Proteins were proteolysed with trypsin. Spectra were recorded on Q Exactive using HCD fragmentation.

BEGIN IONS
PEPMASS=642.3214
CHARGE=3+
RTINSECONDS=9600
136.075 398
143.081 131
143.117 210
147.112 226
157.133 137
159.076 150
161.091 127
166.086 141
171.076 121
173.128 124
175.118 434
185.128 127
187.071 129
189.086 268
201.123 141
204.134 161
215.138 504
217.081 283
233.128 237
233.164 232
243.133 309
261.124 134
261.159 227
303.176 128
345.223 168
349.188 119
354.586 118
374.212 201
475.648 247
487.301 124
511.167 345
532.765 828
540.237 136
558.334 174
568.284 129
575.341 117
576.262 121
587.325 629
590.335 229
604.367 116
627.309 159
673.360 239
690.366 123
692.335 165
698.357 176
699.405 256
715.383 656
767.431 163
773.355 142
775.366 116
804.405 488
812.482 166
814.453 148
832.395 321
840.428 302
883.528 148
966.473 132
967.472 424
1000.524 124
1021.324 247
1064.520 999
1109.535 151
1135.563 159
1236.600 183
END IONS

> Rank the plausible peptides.
#1 STTANTLTAPYNDLESVK 99%

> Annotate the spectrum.
m/z 1064.520: y9
m/z 532.765: y9^2+
m/z 804.405: y7
m/z 967.472: y8
m/z 136.075: imm Y
m/z 189.086: b2
m/z 147.112: y1
m/z 1236.600: y11
m/z 1135.563: y10
m/z 773.355: b8-NH3
m/z 568.284: y10^2+
m/z 161.091: a2
m/z 690.366: y6
m/z 576.262: b6
m/z 171.076: b2-H2O
m/z 575.341: y5

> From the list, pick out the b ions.
b2 and b6.